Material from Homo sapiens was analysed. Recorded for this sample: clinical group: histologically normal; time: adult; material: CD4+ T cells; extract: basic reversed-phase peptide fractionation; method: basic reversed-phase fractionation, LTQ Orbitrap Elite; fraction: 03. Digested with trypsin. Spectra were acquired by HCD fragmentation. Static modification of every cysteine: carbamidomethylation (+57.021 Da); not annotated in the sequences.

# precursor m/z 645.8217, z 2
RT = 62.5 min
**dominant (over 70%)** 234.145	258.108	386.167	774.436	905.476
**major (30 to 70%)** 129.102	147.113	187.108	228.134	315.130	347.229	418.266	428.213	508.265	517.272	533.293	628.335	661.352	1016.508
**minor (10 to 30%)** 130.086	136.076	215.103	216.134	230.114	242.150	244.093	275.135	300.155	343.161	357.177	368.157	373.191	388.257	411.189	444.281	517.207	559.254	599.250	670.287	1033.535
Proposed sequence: [Carbamyl]-DVQMLQDAISK [near certain, 99%]
Chemical formula: C53H91N15O20S
Matched intensity: 80%
Species: Homo sapiens
Residues whose order the peaks leave open: D1-V2
Peak identities: y1-H2O = 129.102, y1-NH3 = 130.086, y1 = 147.113, y2-H2O = 216.134, int(VQ) = 228.134, a2 = 230.114, y2 = 234.145, int(LQ) = 242.150, int(QD) = 244.093, b2 = 258.108, int(DAI) = 300.155, int(QDA) = 315.130, y3 = 347.229, int(LQD) = 357.177, b3-H2O = 368.157, int(QML) = 373.191, b3 = 386.167, y4 = 418.266, int(LQDA) = 428.213, y9-H2O²⁺ = 508.265, b4 = 517.207, y9²⁺ = 517.272, y5 = 533.293, y6 = 661.352, y7 = 774.436, y8 = 905.476, y9-NH3 = 1016.508, y9 = 1033.535